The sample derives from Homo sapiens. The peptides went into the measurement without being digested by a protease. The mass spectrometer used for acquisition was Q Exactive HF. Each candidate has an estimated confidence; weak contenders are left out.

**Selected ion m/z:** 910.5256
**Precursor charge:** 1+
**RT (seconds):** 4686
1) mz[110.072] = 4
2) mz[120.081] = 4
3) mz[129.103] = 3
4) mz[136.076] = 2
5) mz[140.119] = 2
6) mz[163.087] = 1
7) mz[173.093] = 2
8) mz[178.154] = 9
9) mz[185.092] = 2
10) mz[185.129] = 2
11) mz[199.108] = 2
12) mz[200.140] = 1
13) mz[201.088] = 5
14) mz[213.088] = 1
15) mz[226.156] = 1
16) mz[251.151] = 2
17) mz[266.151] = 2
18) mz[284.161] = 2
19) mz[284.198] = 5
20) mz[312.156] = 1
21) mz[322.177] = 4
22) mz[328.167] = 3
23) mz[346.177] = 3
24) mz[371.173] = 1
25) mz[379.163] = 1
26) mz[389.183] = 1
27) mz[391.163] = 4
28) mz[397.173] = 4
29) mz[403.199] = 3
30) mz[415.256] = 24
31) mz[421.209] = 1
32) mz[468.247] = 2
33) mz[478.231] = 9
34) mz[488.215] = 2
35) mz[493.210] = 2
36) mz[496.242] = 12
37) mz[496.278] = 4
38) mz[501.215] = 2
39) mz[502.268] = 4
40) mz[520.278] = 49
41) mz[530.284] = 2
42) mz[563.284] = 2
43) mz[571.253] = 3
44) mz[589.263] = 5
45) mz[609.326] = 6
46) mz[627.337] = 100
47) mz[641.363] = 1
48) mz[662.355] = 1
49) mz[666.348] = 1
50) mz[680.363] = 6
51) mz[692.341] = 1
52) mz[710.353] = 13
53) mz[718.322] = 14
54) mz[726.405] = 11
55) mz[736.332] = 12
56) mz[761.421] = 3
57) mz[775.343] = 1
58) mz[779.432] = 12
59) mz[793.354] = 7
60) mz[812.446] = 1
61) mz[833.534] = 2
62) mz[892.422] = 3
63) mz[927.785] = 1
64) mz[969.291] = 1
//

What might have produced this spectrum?
1) IAVPDPSVL: 99%

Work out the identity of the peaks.
185.092 (int. PS), 185.129 (b2), 213.088 (int. PD), 266.151 (int. PSV-H2O), 284.161 (int. PSV), 284.198 (b3), 312.156 (int. VPD), 397.173 (int. PDPS), 415.256 (y4), 496.242 (int. PDPSV), 496.278 (b5), 530.284 (y5), 609.326 (y6-H2O), 627.337 (y6), 662.355 (b7-H2O), 680.363 (b7), 726.405 (y7), 761.421 (b8-H2O), 779.432 (b8)

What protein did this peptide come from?
Sex comb on midleg-like protein 2 (SCML2, Q9UQR0), residues 612 to 620.